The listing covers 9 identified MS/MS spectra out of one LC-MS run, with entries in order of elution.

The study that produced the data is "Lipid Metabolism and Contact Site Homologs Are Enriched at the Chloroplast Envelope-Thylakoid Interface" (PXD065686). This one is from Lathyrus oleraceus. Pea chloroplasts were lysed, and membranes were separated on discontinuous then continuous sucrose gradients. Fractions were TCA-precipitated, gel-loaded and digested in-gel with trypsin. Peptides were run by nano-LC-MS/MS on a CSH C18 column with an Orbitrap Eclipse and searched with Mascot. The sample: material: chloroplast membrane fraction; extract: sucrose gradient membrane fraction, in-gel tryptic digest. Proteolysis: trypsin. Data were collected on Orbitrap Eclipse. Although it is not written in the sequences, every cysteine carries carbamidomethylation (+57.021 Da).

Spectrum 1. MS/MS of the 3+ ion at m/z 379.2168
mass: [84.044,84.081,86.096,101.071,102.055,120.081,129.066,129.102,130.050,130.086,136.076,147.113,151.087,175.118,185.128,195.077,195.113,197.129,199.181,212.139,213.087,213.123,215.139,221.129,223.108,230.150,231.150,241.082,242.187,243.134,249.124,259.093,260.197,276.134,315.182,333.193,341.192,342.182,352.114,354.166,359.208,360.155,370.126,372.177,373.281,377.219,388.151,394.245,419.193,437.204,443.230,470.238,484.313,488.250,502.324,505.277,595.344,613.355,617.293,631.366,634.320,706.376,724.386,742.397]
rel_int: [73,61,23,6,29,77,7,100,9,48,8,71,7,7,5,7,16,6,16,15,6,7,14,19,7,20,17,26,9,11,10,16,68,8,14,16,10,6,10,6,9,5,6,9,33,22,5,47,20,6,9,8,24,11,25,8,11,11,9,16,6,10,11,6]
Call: KTFQEELLK 0.99
Share of listed intensity explained: 74%; Backbone bonds with an ion: 7 of 8
Ion assignments: imm E-H2O 84.04; imm K-NH3 84.08; imm L/I 86.10; imm Q 101.07; imm E 102.06; imm F 120.08; y1-H2O+ 129.10; y1-NH3+ 130.09; y1+ 147.11; b2-H2O+ 212.14; b2-NH3+ 213.12; int. EL-CO 215.14; int. TF-CO 221.13; b2+ 230.15; int. EE-H2O 241.08; y2-H2O+ 242.19; int. EL 243.13; int. TF 249.12; int. EE 259.09; y2+ 260.20; int. FQ 276.13; int. EEL-H2O 354.17; b3-H2O+ 359.21; int. EEL 372.18; y3+ 373.28; b3+ 377.22; y4-H2O+ 484.31; b4-NH3+ 488.25; y4+ 502.32; b4+ 505.28; y5-H2O+ 613.36; b5-NH3+ 617.29; y5+ 631.37; b5+ 634.32; y6-NH3+ 742.40

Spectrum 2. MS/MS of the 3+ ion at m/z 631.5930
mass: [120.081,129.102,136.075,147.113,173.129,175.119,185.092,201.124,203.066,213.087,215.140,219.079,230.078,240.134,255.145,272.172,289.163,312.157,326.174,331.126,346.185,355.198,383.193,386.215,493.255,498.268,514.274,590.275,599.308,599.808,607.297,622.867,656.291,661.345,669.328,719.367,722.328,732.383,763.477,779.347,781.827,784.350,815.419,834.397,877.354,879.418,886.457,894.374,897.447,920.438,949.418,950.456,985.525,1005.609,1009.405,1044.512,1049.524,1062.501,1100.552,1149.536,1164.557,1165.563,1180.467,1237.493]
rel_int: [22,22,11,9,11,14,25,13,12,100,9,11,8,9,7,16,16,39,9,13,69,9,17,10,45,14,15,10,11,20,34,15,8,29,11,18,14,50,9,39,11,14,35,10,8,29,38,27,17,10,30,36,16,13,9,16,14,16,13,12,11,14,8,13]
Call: SDQPDIGGGGDDGDNFGGGR 0.99
Share of listed intensity explained: 33%; Backbone bonds with an ion: 13 of 19
Ion assignments: imm F 120.08; y1+ 175.12; b2+ 203.07; int. GGD 230.08; y3+ 289.16; int. PDI 326.17; b3+ 331.13; y4+ 346.19; int. PDIG 383.19; y5+ 493.26; y6-NH3+ 590.28; y6+ 607.30; b6+ 656.29; y7+ 722.33; y8+ 779.35; y17++ 781.83; y9-NH3+ 877.35; y9+ 894.37; y10+ 1009.41; y13+ 1180.47; y14+ 1237.49

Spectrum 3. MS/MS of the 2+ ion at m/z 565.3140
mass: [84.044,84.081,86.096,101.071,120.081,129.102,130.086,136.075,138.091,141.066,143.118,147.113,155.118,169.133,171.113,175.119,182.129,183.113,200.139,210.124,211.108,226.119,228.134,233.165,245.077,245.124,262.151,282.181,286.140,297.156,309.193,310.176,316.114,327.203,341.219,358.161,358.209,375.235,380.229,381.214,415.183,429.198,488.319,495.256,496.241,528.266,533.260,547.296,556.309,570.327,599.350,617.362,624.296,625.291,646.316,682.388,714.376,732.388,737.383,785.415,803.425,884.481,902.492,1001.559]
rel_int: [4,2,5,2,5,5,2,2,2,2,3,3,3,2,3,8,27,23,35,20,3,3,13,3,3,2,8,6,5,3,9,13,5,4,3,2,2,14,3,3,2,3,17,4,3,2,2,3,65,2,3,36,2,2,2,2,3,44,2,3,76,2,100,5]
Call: QVVADEIISR 0.99
Share of listed intensity explained: 83%; Backbone bonds with an ion: 9 of 9
Ion assignments: imm E-H2O 84.04; imm L/I 86.10; a1+ 101.07; int. VA-CO 143.12; int. VA 171.11; y1+ 175.12; a2+ 200.14; b2-H2O+ 210.12; b2-NH3+ 211.11; b2+ 228.13; int. DE 245.08; y2-NH3+ 245.12; y2+ 262.15; int. VAD 286.14; b3-H2O+ 309.19; b3-NH3+ 310.18; int. ADE 316.11; b3+ 327.20; int. DEI 358.16; y3-NH3+ 358.21; y3+ 375.24; b4-H2O+ 380.23; b4-NH3+ 381.21; int. VADE 415.18; int. ADEI 429.20; y4+ 488.32; b5-H2O+ 495.26; b5-NH3+ 496.24; precursor-H2O++ 556.31; y5-H2O+ 599.35; y5+ 617.36; b6-H2O+ 624.30; y6-H2O+ 714.38; y6+ 732.39; b7-H2O+ 737.38; y7-H2O+ 785.42; y7+ 803.43; y8-H2O+ 884.48; y8+ 902.49; y9+ 1001.56

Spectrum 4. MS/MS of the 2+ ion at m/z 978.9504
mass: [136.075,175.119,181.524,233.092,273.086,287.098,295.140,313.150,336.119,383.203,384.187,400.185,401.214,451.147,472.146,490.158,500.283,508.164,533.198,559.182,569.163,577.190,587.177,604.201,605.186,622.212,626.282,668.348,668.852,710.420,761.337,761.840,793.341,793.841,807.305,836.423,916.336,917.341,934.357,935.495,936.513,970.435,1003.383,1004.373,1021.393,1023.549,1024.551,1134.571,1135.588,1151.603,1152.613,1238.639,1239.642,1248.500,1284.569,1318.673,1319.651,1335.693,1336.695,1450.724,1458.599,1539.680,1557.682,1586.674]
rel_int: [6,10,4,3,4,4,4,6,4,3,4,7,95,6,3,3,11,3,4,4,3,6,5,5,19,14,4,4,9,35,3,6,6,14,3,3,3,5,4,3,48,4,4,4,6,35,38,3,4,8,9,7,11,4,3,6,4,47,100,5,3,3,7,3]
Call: YGDDGNPSQSPEPLVPER 0.99
Share of listed intensity explained: 67%; Backbone bonds with an ion: 12 of 17
Ion assignments: imm Y 136.08; y1+ 175.12; int. DGN 287.10; int. PSQ-H2O 295.14; int. PSQ 313.15; b3+ 336.12; y3-H2O+ 383.20; y3-NH3+ 384.19; int. PSQS 400.19; y3+ 401.21; b4+ 451.15; b5-H2O+ 490.16; y4+ 500.28; b5+ 508.16; b6-H2O+ 604.20; b6-NH3+ 605.19; b6+ 622.21; int. PSQSPE 626.28; y12++ 668.35; y6+ 710.42; b9-H2O+ 916.34; b9+ 934.36; y8+ 936.51; precursor-NH3++ 970.44; b10-H2O+ 1003.38; b10+ 1021.39; y9+ 1023.55; y9+ M+1 1024.55; y10-NH3+ 1134.57; y10+ 1151.60; y10+ M+1 1152.61; y11+ 1238.64; y12-NH3+ 1318.67; y12+ 1335.69

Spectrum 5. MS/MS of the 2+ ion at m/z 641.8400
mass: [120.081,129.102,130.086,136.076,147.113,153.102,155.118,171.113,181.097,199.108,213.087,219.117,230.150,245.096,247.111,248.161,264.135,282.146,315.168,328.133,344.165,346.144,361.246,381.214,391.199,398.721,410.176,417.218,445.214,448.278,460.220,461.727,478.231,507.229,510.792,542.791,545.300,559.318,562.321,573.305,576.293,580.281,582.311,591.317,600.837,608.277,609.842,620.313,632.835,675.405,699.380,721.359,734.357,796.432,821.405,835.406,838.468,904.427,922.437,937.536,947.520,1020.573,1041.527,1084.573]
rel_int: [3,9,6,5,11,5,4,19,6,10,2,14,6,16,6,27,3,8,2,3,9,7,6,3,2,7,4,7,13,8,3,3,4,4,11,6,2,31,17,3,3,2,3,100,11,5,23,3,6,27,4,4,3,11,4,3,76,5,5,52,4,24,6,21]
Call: TPM[Oxidation]VYLNSITK 0.99
Share of listed intensity explained: 90%; Backbone bonds with an ion: 10 of 10
Ion assignments: y1-H2O+ 129.10; y1-NH3+ 130.09; imm Y 136.08; y1+ 147.11; a2+ 171.11; b2-H2O+ 181.10; b2+ 199.11; int. M[Oxidation]V-CO 219.12; y2-H2O+ 230.15; int. PM[Oxidation] 245.10; int. M[Oxidation]V 247.11; y2+ 248.16; b3-CH4SO+ 282.15; int. LNS 315.17; b3-H2O+ 328.13; int. PM[Oxidation]V 344.17; b3+ 346.14; y3+ 361.25; b4-CH4SO+ 381.21; int. YLN 391.20; int. M[Oxidation]VY 410.18; a4+ 417.22; b4+ 445.21; y4+ 448.28; int. YLNS 478.23; int. PM[Oxidation]VY 507.23; y9-CH4SO++ 510.79; y9++ 542.79; y5-NH3+ 545.30; y10-CH4SO++ 559.32; y5+ 562.32; a5+ 580.28; y10-H2O++ 582.31; y10++ 591.32; b5+ 608.28; precursor-CH4SO++ 609.84; int. PM[Oxidation]VYL 620.31; precursor-H2O++ 632.84; y6+ 675.41; b6+ 721.36; int. PM[Oxidation]VYLN 734.36; b7+ 835.41; y7+ 838.47; b8-H2O+ 904.43; b8+ 922.44; y8+ 937.54; y9-CH4SO+ 1020.57; y9+ 1084.57

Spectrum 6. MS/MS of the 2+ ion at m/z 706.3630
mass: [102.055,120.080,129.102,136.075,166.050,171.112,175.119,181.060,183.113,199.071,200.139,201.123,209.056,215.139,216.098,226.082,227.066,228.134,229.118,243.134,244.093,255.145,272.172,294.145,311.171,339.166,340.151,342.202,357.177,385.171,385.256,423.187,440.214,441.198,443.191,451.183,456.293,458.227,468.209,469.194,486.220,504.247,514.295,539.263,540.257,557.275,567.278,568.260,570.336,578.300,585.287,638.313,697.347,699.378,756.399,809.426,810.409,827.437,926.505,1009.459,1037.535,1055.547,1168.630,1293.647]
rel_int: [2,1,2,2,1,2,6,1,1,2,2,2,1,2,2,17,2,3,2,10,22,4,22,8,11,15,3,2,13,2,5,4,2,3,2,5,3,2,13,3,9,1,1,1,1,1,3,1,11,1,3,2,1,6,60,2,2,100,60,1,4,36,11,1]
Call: ENLEVAGENALPR 0.99
Share of listed intensity explained: 89%; Backbone bonds with an ion: 11 of 12
Ion assignments: a1+ 102.06; int. VA 171.11; y1+ 175.12; int. NL-CO 200.14; int. EV-CO 201.12; int. LE-CO 215.14; a2+ 216.10; b2-H2O+ 226.08; b2-NH3+ 227.07; int. NL 228.13; int. EV 229.12; int. LE 243.13; b2+ 244.09; y2-NH3+ 255.15; y2+ 272.17; b3-H2O+ 339.17; b3-NH3+ 340.15; int. LEV 342.20; b3+ 357.18; y3+ 385.26; y4+ 456.29; a4+ 458.23; b4-H2O+ 468.21; b4-NH3+ 469.19; b4+ 486.22; b5-H2O+ 567.28; b5-NH3+ 568.26; y5+ 570.34; b5+ 585.29; b6-H2O+ 638.31; y6+ 699.38; y7+ 756.40; y8-H2O+ 809.43; y8-NH3+ 810.41; y8+ 827.44; y9+ 926.51; b10-H2O+ 1009.46; y10-H2O+ 1037.54; y10+ 1055.55; y11+ 1168.63

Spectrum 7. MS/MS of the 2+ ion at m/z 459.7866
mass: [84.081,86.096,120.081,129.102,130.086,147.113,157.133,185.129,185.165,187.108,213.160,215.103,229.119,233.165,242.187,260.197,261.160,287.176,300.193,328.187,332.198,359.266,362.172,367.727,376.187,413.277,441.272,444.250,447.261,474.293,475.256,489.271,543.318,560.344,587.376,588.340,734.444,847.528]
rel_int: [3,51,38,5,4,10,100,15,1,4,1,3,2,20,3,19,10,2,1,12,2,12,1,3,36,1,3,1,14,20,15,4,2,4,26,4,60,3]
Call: ALFLDVLK 0.99
Share of listed intensity explained: 94%; Backbone bonds with an ion: 7 of 7
Ion assignments: imm K-NH3 84.08; imm L/I 86.10; imm F 120.08; y1-H2O+ 129.10; y1-NH3+ 130.09; y1+ 147.11; a2+ 157.13; b2+ 185.13; int. VL-CO 185.17; int. DV-CO 187.11; int. VL 213.16; int. DV 215.10; int. LD 229.12; int. LF-CO 233.17; y2-H2O+ 242.19; y2+ 260.20; int. LF 261.16; int. LDV 328.19; b3+ 332.20; y3+ 359.27; y6++ 367.73; int. FLD 376.19; int. LDVL 441.27; y4+ 474.29; int. FLDV 475.26; int. LFLD 489.27; y5+ 587.38; y6+ 734.44; y7+ 847.53

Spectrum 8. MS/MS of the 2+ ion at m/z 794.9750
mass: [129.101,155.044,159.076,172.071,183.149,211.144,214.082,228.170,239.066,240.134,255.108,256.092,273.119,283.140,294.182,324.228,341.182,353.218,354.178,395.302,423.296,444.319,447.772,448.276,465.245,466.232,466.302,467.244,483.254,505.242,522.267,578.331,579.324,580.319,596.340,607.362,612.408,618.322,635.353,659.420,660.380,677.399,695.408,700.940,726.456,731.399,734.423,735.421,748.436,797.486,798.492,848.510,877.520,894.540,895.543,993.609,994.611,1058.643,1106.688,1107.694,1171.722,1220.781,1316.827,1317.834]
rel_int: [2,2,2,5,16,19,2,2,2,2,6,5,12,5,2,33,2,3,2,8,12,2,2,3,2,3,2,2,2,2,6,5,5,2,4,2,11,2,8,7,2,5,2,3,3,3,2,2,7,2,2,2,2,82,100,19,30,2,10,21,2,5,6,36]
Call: NGTPLLVPANPAALLK 0.99
Share of listed intensity explained: 46%; Backbone bonds with an ion: 9 of 15
Ion assignments: y1-H2O+ 129.10; b2-NH3+ 155.04; b2+ 172.07; int. PAA 240.13; b3-H2O+ 255.11; b3-NH3+ 256.09; b3+ 273.12; int. PAN 283.14; int. PLL 324.23; int. PAAL 353.22; int. ANPA 354.18; int. PLLV 423.30; y4+ 444.32; y9++ 447.77; b5-H2O+ 465.25; b5-NH3+ 466.23; int. PAALL 466.30; b5+ 483.25; int. PANPAA 522.27; b6-H2O+ 578.33; b6+ 596.34; y6+ 612.41; b7-H2O+ 677.40; b7+ 695.41; y7+ 726.46; y8+ 797.49; y9-NH3+ 877.52; y9+ 894.54; y10+ 993.61; y11+ 1106.69; y13+ 1316.83

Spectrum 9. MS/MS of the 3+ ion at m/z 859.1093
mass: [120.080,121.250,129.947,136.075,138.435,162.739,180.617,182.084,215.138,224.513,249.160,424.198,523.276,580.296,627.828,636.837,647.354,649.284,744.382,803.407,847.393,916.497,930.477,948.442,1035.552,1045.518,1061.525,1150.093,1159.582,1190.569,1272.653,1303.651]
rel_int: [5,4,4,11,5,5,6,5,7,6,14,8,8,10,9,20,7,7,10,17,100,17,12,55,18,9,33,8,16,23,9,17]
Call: GREM[Oxidation]LSLIENLLEITPTTNSGDR 0.90
Share of listed intensity explained: 75%; Backbone bonds with an ion: 10 of 22
Ion assignments: int. IT 215.14; y8++ 424.20; b9++ 523.28; b10++ 580.30; b11-H2O++ 627.83; b11++ 636.84; y6+ 649.28; b7+ 803.41; y8+ 847.39; b8+ 916.50; y9+ 948.44; b9+ 1045.52; y10+ 1061.53; b10+ 1159.58; y11+ 1190.57; b11+ 1272.65; y12+ 1303.65